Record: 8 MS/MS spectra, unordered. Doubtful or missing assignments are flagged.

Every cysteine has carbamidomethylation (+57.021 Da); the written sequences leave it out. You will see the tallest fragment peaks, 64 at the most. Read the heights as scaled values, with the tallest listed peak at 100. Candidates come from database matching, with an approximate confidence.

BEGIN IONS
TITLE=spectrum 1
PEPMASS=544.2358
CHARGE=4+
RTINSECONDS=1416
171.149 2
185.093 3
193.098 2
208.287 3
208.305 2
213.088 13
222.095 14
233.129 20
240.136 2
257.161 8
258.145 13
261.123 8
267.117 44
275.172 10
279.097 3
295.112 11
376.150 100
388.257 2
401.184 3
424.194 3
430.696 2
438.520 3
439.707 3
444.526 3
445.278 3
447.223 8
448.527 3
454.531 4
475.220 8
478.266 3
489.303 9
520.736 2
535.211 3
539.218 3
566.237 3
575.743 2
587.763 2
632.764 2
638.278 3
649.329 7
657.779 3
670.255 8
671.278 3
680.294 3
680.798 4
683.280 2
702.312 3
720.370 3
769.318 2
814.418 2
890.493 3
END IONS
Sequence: no peptide assigned
Neutral mass: 2172.914 Da

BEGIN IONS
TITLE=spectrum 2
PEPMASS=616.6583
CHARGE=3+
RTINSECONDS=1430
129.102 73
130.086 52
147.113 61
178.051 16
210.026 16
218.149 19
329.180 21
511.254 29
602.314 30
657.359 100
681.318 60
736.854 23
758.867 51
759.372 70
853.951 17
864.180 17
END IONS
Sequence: no confident match
Neutral mass: 1846.953 Da

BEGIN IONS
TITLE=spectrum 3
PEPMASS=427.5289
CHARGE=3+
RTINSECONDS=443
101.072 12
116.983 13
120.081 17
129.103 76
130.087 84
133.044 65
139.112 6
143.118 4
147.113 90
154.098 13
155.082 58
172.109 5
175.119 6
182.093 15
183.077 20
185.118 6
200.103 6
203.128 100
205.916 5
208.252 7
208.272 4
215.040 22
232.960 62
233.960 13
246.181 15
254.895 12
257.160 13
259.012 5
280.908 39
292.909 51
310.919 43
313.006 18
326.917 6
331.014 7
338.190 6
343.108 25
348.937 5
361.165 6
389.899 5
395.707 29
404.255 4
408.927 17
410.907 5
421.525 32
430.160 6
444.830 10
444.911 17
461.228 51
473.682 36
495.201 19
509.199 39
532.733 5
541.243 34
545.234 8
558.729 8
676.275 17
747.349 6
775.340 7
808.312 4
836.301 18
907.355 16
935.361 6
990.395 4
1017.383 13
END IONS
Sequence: QACMDRDSAVK - confident, 99%
Chemical formula: C49H85N17O19S2
Backbone bonds with an ion: 7 of 10
Neutral mass: 1279.565 Da
Residues whose order the peaks leave open: Q1-A2, R6-D7, S8-A9
Peak labels: 147.113 y1, 246.181 y2, 404.255 y4, 338.190 y6++, 395.707 y7++, 461.228 y8++, 541.243 y9++, 361.165 y9+++, 200.103 b2, 129.103 y1-H2O, 130.087 y1-NH3, 532.733 y9-NH3++, 182.093 b2-H2O, 183.077 b2-NH3, 343.108 b3-NH3, 430.160 b7-H2O++, 473.682 b8-H2O++, 1017.383 b9-H2O, 509.199 b9-H2O++, 558.729 b10-H2O++, 101.072 a1, 172.109 a2, 421.525 precursor-H2O+++, 133.044 immonium C(cam)

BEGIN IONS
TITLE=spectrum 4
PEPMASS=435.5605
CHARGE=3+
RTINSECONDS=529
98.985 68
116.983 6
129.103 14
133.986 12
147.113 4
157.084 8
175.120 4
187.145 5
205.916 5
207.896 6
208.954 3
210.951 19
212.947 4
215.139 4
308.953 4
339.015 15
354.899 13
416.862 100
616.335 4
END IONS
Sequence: not identified
Neutral mass: 1303.660 Da

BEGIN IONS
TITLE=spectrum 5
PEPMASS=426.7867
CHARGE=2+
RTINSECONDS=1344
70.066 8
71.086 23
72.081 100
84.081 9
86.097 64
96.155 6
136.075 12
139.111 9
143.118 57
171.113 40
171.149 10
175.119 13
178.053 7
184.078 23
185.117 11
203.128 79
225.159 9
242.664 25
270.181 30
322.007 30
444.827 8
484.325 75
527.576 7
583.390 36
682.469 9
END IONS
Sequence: GLVVPVIR - likely, 70%
Neutral mass: 851.559 Da
Peak labels: 175.119 y1, 484.325 y4, 242.664 y4++, 583.390 y5, 682.469 y6, 171.113 b2, 270.181 b3, 143.118 a2, 70.066 immonium P, 72.081 immonium V, 86.097 immonium L/I

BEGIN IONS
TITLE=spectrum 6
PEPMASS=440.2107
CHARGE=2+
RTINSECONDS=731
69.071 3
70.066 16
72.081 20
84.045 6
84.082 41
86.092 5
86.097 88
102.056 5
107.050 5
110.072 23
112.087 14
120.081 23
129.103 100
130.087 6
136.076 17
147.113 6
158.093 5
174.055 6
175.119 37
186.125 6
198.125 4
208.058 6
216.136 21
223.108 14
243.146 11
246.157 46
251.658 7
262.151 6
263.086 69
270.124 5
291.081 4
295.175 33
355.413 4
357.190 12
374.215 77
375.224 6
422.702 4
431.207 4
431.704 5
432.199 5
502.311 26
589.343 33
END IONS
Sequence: no peptide assigned
Neutral mass: 878.407 Da

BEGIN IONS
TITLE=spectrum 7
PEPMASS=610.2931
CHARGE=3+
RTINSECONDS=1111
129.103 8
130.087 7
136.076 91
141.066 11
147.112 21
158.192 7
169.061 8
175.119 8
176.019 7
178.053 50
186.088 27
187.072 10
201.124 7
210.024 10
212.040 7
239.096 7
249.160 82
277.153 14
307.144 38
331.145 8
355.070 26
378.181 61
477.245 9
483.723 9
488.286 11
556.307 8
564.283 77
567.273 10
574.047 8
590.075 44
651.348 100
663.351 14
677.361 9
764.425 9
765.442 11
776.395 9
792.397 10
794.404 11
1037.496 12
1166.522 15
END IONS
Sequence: unassigned
Neutral mass: 1827.857 Da

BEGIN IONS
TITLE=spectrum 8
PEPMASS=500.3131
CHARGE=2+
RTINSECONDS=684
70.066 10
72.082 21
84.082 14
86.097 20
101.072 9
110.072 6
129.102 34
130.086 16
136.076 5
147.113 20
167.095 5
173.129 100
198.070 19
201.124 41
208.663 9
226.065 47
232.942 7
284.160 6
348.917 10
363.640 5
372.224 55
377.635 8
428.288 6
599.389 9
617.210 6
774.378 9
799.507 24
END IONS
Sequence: TVTVKVPQK - likely, 75%
Neutral mass: 998.612 Da
Peak labels: 147.113 y1, 372.224 y3, 599.389 y5, 799.507 y7, 201.124 b2, 129.102 y1-H2O, 130.086 y1-NH3, 284.160 b3-H2O, 173.129 a2, 428.288 VTVK internal, 70.066 immonium P, 72.082 immonium V, 84.082 immonium K-NH3, 101.072 immonium Q

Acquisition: In terms of species, the sample is from Homo sapiens. Sample conditions: material: cell-derived xenograft tumor; extract: HA-agarose immunoprecipitate, tryptic digest. Digest: trypsin. The peptide ions were fragmented by HCD; the mass spectrometer was Q Exactive HF.